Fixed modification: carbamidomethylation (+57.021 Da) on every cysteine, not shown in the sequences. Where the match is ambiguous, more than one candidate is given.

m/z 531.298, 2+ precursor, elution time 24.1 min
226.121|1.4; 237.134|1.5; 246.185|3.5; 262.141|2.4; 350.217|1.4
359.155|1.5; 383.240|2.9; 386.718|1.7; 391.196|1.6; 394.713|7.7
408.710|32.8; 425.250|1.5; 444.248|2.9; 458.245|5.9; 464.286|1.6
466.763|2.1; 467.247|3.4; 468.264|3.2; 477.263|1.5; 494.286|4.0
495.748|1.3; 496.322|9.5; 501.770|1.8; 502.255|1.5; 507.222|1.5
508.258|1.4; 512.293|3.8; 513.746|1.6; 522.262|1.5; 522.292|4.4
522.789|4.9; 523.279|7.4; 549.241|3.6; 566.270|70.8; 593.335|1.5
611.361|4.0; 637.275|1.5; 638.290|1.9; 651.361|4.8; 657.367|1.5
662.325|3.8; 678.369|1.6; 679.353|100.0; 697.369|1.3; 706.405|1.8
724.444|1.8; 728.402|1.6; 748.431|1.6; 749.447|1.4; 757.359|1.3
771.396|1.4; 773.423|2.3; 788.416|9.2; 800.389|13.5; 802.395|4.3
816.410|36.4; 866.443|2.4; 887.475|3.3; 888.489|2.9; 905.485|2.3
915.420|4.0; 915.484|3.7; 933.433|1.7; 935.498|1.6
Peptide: RFFDLHVK (very high)
Chemical formula: C51H76N14O11
Calculated monoisotopic mass: 1060.5818 Da
Bond coverage: 5 of 7
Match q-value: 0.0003
Order not shown by the fragments: F2-D4
Assignments: y2 (246.185), y3 (383.240), y4 (496.322), y7 (905.485), b4 (566.270), b5 (679.353), b6 (816.410), b6²⁺ (408.710), b7 (915.484), b7²⁺ (458.245), y5-H2O (593.335), y7-H2O (887.475), y7-H2O²⁺ (444.248), b4-NH3 (549.241), b5-NH3 (662.325), a5 (651.361), a6 (788.416), parent-H2O²⁺ (522.292), parent-NH3²⁺ (522.789), HV internal (237.134), LHV internal (350.217)

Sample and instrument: Species of origin: Flavobacterium sp. F52. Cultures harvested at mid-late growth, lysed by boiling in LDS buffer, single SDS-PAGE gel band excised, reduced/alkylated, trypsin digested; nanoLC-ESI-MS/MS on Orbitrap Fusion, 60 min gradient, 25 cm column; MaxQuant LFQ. Sample conditions: strain: DSM2064 (UW101); material: whole cells; medium: minimal A medium with xyloglucan. Enzymatic digestion was performed using trypsin. Recorded on Orbitrap Fusion.